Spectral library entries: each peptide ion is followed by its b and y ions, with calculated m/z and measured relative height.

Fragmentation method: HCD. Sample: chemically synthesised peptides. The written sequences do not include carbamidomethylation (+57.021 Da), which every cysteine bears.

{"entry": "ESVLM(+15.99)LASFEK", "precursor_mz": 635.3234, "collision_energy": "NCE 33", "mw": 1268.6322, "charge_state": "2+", "peakList": [[147.113, 24, "y1+"], [217.082, 12, "b2+"], [276.155, 23, "y2+"], [316.150, 4, "b3+"], [429.234, 4, "b4+"], [510.256, 100, "y4+"], [760.391, 1, "b7+"], [1123.534, 2, "b10+"]]}

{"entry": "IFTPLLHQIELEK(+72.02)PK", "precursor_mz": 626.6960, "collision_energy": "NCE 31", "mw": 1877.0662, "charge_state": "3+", "peakList": [[147.113, 30, "y1+"], [244.166, 77, "y2+"], [261.160, 91, "b2+"], [362.207, 24, "b3+"], [444.282, 23, "y3+"], [528.800, 1, "y8++"], [573.324, 8, "y4+"], [597.330, 37, "y9++"], [653.872, 10, "y10++"], [686.408, 27, "y5+"], [710.414, 15, "y11++"], [758.940, 100, "y12++"], [809.464, 60, "y13++"], [815.451, 24, "y6+"], [822.487, 1, "b7+"], [866.488, 1, "b14++"], [882.998, 12, "y14++"], [928.535, 23, "y7+"], [1056.594, 26, "y8+"], [1193.652, 35, "y9+"], [1306.737, 6, "y10+"], [1419.821, 3, "y11+"], [1434.799, 1, "b12+"], [1516.873, 1, "y12+"]]}

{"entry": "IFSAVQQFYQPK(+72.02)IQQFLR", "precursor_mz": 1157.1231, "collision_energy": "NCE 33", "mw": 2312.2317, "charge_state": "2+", "peakList": [[175.119, 13, "y1+"], [261.160, 11, "b2+"], [288.203, 4, "y2+"], [348.192, 9, "b3+"], [419.229, 9, "b4+"], [435.271, 5, "y3+"], [518.297, 5, "b5+"], [563.330, 4, "y4+"], [646.356, 3, "b6+"], [691.389, 14, "y5+"], [774.414, 2, "b7+"], [804.473, 11, "y6+"], [921.483, 3, "b8+"], [1004.589, 3, "y7+"], [1101.641, 100, "y8+"], [1229.700, 33, "y9+"], [1392.763, 42, "y10+"], [1539.832, 29, "y11+"], [1667.890, 17, "y12+"], [1795.949, 14, "y13+"], [1895.017, 2, "y14+"]]}

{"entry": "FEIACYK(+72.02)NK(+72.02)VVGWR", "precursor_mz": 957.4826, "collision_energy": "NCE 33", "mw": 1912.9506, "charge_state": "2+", "peakList": [[175.119, 33, "y1+"], [277.118, 100, "b2+"], [361.198, 10, "y2+"], [390.202, 20, "b3+"], [418.220, 65, "y3+"], [461.239, 7, "b4+"], [517.288, 42, "y4+"], [616.357, 26, "y5+"], [647.351, 5, "y9++"], [816.473, 15, "y6+"], [930.516, 47, "y7+"], [1130.632, 49, "y8+"], [1293.695, 45, "y9+"]]}